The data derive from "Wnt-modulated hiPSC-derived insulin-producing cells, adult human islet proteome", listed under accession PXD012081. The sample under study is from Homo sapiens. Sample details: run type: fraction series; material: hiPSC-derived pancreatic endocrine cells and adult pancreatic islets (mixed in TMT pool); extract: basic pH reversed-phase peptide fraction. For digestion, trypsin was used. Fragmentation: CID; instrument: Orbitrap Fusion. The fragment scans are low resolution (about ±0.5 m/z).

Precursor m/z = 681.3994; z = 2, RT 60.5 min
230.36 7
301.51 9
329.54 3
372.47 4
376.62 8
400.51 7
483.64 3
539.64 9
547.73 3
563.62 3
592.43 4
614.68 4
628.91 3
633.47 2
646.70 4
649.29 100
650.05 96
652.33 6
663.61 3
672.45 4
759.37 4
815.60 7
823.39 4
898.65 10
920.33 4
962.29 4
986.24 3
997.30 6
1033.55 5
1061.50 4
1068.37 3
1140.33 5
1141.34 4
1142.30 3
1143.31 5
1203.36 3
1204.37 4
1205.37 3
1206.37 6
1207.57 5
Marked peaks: 301.51: b1 | 372.47: a2 | 376.62: y1 | 400.51: b2 | 539.64: y2 | 815.60: y4
Call: (+229.16)-AVM(+15.99)YLYK(+229.16)
Reliability: strong
Also possible: nothing close
Elemental formula: C59[13C]8H106N10[15N]2O15S | Explained intensity: 12% | Cleavages seen: 5 of 6 | From protein: Protein IWS1 homolog (IWS1, Q96ST2) | Protein positions: 660-666 | Species: Homo sapiens | Precursor neutral mass: 1360.784 Da | Order not shown by the fragments: Y4-L5